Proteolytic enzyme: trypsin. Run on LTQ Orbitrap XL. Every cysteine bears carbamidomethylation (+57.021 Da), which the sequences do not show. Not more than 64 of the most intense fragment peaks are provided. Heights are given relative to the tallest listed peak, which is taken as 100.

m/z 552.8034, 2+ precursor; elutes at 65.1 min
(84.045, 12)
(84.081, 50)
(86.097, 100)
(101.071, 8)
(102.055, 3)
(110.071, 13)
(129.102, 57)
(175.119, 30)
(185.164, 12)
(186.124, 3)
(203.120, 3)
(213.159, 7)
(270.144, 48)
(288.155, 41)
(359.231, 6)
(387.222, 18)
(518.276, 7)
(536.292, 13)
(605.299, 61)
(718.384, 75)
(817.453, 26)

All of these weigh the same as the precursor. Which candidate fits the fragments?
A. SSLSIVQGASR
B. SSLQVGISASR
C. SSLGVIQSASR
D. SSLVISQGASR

D fits best.

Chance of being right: 0.99
Annotated peaks: 175.12 y1, 605.30 y6, 718.38 y7, 817.45 y8, 288.16 b3, 387.22 b4, 270.14 b3-18, 359.23 a4, 185.16 internal LV-28, 213.16 internal LV, 84.05 Imm-Q-17, 86.10 Imm-L/I, 101.07 Imm-Q